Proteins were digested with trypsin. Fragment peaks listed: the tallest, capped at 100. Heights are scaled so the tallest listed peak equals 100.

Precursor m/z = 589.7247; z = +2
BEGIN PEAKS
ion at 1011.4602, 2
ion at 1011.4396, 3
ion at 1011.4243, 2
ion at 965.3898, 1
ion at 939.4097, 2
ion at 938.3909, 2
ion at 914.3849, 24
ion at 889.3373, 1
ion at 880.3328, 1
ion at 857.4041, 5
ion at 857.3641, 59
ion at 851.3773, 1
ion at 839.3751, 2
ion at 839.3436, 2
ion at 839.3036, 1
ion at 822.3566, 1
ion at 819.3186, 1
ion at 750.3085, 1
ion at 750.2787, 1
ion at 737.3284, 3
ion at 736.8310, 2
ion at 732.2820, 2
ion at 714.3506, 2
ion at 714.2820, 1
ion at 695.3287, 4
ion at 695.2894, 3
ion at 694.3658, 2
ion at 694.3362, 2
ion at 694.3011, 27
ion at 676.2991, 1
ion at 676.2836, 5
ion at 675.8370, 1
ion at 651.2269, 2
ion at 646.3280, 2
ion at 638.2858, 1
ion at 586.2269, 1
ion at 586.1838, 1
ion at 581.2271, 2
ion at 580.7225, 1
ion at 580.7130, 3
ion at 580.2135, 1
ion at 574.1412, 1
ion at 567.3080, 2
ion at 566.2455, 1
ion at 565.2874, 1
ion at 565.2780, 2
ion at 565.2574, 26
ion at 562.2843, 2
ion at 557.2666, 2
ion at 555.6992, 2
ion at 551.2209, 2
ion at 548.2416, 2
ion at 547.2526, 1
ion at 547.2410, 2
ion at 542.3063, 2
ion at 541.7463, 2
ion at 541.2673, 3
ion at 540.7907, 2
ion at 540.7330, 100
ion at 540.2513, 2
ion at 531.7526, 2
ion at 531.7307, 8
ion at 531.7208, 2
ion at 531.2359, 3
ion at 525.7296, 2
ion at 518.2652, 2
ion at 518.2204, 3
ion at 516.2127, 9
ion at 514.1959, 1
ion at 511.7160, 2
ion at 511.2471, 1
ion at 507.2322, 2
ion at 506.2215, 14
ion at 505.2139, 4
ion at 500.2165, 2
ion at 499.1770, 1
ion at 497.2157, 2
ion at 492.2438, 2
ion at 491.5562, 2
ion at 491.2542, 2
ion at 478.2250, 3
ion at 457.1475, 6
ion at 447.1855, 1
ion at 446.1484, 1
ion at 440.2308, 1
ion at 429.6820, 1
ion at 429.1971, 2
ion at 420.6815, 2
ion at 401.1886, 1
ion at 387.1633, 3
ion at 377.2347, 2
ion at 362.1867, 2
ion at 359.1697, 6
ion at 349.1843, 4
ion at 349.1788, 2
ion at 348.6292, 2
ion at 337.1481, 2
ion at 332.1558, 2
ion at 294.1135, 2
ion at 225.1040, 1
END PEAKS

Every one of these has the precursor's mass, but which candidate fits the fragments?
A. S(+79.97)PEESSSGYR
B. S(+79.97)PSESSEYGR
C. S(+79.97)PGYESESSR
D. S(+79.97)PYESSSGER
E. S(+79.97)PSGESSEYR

S(+79.97)PGYESESSR, listed as C.

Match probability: 0.99
Matched peaks:
- y3-NH3, 332.1558
- y3, 349.1843
- b4-H3PO4, 387.1633
- internal-PGYE, 447.1855
- y4, 478.2250
- y9-H2O²⁺, 497.2157
- y9²⁺, 506.2215
- b5-H3PO4, 516.2127
- p-H3PO4²⁺, 540.7330
- y5-H2O, 547.2526
- y5, 565.2574
- p-H2O²⁺, 580.7130
- y6-H2O, 676.2836
- y6, 694.3011
- b7-H3PO4, 732.2820
- b8-H3PO4, 819.3186
- y7, 857.3641
- y8, 914.3849
- y9, 1011.4396